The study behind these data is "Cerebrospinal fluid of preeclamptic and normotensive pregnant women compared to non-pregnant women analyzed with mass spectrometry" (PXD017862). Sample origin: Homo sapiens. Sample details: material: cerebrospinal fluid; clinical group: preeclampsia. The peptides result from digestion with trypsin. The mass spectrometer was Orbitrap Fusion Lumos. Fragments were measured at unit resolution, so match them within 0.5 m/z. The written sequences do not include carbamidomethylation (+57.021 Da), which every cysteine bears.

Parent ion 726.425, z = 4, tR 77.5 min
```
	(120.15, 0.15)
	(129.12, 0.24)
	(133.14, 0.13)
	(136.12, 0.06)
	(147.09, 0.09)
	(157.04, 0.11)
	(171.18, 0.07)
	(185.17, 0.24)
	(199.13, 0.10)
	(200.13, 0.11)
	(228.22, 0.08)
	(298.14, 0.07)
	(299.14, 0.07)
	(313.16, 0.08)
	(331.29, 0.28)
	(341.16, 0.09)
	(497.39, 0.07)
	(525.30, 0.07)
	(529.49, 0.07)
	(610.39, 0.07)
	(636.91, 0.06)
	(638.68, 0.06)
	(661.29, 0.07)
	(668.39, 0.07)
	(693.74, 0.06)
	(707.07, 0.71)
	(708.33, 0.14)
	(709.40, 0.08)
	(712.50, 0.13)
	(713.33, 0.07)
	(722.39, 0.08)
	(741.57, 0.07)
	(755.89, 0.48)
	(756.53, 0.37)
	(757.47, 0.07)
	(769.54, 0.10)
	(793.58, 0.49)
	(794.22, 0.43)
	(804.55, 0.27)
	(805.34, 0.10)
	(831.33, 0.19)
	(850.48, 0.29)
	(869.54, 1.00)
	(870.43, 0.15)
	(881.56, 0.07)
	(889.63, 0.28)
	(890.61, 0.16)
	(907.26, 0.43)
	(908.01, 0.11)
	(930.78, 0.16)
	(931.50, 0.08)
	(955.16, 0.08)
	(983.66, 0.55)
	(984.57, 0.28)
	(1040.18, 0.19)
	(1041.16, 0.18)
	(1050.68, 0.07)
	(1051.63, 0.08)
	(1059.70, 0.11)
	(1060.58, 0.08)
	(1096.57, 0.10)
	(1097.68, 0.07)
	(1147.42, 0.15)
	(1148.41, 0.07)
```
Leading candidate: IALGGLLFPASNLRLPLVPALDGCLRR
Match confidence: 99%
Close rivals: none found
Chemical formula: C132H224N38O33S | Calculated monoisotopic mass: 2901.6739 Da | Matched intensity: 52% | From protein: Sex hormone-binding globulin (SHBG, P04278) | Protein's organism: Homo sapiens | Precursor neutral mass: 2901.671 Da | Order taken from the database: P9-R14, L15-V18, P19-A20, L21-D22, G23-L25
Peak annotations:
```
	(120.15, 0.15) imm. F
	(129.12, 0.24) unknown
	(133.14, 0.13) unknown
	(136.12, 0.06) unknown
	(147.09, 0.09) unknown
	(157.04, 0.11) a2 or y1-H2O
	(171.18, 0.07) unknown
	(185.17, 0.24) b2
	(199.13, 0.10) unknown
	(200.13, 0.11) unknown
	(228.22, 0.08) unknown
	(298.14, 0.07) b3
	(299.14, 0.07) unknown
	(313.16, 0.08) y2-H2O
	(331.29, 0.28) y2
	(341.16, 0.09) unknown
	(497.39, 0.07) a6
	(525.30, 0.07) b6
	(529.49, 0.07) y9(2+)
	(610.39, 0.07) unknown
	(636.91, 0.06) unknown
	(638.68, 0.06) b7
	(661.29, 0.07) y5
	(668.39, 0.07) unknown
	(693.74, 0.06) unknown
	(707.07, 0.71) y19(3+)
	(708.33, 0.14) unknown
	(709.40, 0.08) unknown
	(712.50, 0.13) b14(2+)
	(713.33, 0.07) unknown
	(722.39, 0.08) unknown
	(741.57, 0.07) unknown
	(755.89, 0.48) y20(3+)
	(756.53, 0.37) unknown
	(757.47, 0.07) unknown
	(769.54, 0.10) unknown
	(793.58, 0.49) y21(3+)
	(794.22, 0.43) unknown
	(804.55, 0.27) unknown
	(805.34, 0.10) unknown
	(831.33, 0.19) y22(3+)
	(850.48, 0.29) y23(3+)
	(869.54, 1.00) y24(3+)
	(870.43, 0.15) unknown
	(881.56, 0.07) unknown
	(889.63, 0.28) y7
	(890.61, 0.16) y7 iso1
	(907.26, 0.43) y25(3+)
	(908.01, 0.11) unknown
	(930.78, 0.16) y26(3+)
	(931.50, 0.08) unknown
	(955.16, 0.08) unknown
	(983.66, 0.55) unknown
	(984.57, 0.28) unknown
	(1040.18, 0.19) unknown
	(1041.16, 0.18) unknown
	(1050.68, 0.07) y19-H2O(2+)
	(1051.63, 0.08) unknown
	(1059.70, 0.11) y19(2+)
	(1060.58, 0.08) unknown
	(1096.57, 0.10) unknown
	(1097.68, 0.07) unknown
	(1147.42, 0.15) unknown
	(1148.41, 0.07) unknown
```